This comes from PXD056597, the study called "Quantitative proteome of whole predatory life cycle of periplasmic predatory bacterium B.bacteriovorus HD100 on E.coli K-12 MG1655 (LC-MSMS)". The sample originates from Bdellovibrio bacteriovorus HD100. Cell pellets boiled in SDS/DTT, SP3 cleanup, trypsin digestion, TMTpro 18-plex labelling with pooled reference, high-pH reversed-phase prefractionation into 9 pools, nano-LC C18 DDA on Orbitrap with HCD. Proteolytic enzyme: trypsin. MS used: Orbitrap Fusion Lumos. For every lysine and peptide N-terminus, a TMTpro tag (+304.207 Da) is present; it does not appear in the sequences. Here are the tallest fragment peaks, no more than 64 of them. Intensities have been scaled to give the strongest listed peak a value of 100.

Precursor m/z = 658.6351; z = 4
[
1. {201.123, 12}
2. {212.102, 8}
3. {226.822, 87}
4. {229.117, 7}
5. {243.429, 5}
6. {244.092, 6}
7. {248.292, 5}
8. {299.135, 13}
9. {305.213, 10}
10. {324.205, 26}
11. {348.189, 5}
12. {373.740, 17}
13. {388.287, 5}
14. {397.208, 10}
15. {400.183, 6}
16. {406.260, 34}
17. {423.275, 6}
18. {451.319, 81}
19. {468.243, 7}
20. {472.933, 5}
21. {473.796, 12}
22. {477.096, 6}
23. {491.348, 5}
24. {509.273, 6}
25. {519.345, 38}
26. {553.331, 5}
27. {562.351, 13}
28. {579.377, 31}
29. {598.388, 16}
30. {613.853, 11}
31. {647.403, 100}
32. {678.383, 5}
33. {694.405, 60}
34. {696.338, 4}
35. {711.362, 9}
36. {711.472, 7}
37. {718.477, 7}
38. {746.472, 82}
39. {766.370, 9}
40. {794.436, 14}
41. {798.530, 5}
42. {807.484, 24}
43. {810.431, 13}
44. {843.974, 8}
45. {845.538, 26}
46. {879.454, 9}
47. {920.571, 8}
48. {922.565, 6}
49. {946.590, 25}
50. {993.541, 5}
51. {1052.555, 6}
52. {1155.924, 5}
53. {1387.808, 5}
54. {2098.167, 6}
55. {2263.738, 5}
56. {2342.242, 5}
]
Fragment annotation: 201.123 -> int(VT) | 212.102 -> int(PN) | 229.117 -> int(LD) | 244.092 -> int(DQ) | 299.135 -> int(PNS) | 305.213 -> intact tag | 397.208 -> int(PLGE) | 400.183 -> int(TPNS) | 406.260 -> b1 | 451.319 -> y1 | 468.243 -> int(PLGEA) | 491.348 -> a2 | 509.273 -> int(PNSPL) | 519.345 -> b2 | 562.351 -> y2-NH3 | 579.377 -> y2 | 647.403 -> b3 | 694.405 -> y3 | 718.477 -> a4 | 746.472 -> b4 | 807.484 -> y4 | 845.538 -> b5 | 920.571 -> y5 | 946.590 -> b6 | 1387.808 -> y10
Interpretation: TIQVVTPNSPLGEALLDQK
Match confidence: confident, 99%
Close rivals: none in contention
Modifications: only the fixed ones
Calculated monoisotopic mass: 2630.5140 Da
Matched intensity: 65%
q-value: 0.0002
Protein: Transcription elongation factor GreA/GreB C-terminal domain-containing protein (Bd3631, Q6MHB9)
Order taken from the database: P7-S9, P10-A14